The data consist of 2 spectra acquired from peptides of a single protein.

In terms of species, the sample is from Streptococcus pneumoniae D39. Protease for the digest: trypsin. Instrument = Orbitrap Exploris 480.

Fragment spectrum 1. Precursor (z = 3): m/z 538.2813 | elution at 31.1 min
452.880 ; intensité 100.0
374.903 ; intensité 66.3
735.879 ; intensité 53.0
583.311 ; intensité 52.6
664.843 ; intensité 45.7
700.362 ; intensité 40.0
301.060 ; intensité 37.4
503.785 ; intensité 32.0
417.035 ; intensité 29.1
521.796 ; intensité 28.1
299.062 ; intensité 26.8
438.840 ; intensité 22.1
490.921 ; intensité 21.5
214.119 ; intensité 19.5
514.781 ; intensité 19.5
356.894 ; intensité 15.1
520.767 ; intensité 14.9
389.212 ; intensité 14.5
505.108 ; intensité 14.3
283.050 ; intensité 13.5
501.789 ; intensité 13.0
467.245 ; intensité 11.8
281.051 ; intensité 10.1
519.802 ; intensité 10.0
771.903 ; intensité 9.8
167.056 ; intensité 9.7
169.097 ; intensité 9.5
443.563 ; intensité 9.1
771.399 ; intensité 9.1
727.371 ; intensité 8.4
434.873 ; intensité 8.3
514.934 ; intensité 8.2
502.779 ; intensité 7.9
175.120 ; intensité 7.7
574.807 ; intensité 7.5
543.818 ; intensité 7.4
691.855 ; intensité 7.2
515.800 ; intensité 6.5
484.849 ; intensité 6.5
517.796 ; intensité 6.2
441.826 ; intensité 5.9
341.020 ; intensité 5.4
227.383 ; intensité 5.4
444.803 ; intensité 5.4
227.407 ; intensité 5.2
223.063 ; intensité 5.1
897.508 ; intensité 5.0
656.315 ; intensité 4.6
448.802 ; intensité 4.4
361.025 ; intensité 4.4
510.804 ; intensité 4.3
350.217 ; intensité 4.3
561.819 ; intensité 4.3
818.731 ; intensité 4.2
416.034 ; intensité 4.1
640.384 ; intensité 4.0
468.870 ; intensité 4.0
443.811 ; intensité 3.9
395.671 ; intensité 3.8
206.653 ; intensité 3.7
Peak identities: y(1) (175.120), b(3) (214.119), y(11)³⁺ (467.245), y(12)³⁺ (490.921), y(8)²⁺ (514.781), y(9)²⁺ (583.311), y(5)-NH3 (640.384), y(10)²⁺ (664.843), y(11)-NH3²⁺ (691.855), y(11)²⁺ (700.362), y(12)-NH3²⁺ (727.371), y(12)²⁺ (735.879), y(13)²⁺ (771.399), y(13)²⁺ M+1 (771.903)
Likeliest peptide: AAAAYHNQEVVQRR, probability 0.99

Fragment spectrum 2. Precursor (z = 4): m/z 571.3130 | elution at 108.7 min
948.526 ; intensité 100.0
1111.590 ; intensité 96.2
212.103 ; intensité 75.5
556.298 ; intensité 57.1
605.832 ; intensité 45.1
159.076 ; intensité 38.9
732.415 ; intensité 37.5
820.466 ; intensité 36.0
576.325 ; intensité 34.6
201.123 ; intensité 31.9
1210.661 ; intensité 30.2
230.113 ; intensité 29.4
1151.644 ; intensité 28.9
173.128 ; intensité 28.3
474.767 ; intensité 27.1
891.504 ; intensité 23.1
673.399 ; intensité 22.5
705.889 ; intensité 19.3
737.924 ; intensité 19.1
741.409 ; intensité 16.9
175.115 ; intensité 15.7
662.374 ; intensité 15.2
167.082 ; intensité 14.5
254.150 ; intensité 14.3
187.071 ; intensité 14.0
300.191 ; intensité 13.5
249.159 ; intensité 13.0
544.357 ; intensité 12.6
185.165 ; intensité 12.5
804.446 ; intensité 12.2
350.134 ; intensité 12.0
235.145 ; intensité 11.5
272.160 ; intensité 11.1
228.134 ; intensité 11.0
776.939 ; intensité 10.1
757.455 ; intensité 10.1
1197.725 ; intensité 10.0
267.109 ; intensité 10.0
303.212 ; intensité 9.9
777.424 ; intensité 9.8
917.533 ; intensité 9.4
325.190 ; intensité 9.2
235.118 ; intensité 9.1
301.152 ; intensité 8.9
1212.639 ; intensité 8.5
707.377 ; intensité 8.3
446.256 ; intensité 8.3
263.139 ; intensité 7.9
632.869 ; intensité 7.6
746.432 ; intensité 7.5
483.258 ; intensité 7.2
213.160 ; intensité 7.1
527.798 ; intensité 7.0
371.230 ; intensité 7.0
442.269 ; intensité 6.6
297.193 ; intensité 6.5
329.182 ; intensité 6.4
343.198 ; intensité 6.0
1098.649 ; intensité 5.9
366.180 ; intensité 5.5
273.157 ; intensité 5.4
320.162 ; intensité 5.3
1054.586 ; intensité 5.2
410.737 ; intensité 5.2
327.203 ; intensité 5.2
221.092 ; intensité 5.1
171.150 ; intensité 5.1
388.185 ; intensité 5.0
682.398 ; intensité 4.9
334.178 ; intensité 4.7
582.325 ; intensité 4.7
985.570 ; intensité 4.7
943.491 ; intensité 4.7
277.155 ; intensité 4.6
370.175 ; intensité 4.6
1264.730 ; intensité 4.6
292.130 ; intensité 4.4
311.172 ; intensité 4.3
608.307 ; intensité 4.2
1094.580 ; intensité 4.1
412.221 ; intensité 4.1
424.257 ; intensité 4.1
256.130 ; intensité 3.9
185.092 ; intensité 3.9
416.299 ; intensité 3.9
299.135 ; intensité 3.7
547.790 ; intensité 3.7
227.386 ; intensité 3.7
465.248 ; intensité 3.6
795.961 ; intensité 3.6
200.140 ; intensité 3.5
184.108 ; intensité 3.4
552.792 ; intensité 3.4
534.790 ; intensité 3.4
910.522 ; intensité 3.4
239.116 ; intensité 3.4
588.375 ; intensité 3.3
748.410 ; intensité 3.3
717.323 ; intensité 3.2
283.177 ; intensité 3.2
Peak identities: a(2) (159.076), b(2) (187.071), int GAT-H2O (212.103), int GAT (230.113), int ATV-H2O (254.150), int ATV (272.160), int TVQ-H2O (311.172), int VQV (327.203), int TVQ (329.182), int YLG (334.178), y(6)-H2O²⁺ (343.198), b(3) (350.134), int LKE (371.230), int ALKE (442.269), y(9)²⁺ (527.798), y(10)²⁺ (576.325), y(5) (588.375), y(11)²⁺ (632.869), y(12)-H2O²⁺ (673.399), y(12)²⁺ (682.398), y(13)-NH3²⁺ (737.924), y(13)²⁺ (746.432), y(14)²⁺ (795.961), y(7) (804.446), y(17)²⁺ (910.522), y(8) (917.533), y(9) (1054.586), y(10) (1151.644), b(12)-H2O (1210.661), y(11) (1264.730)
Likeliest peptide: GEYLGATVQVIPHITDALKEK, probability 0.99

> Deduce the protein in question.
CTP synthase (pyrG, Q97S93).

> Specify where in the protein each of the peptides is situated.
GEYLGATVQVIPHITDALKEK (106-126), AAAAYHNQEVVQRR (447-460).

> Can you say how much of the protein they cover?
The peptides include 35 of the 535 residues of the protein (7%).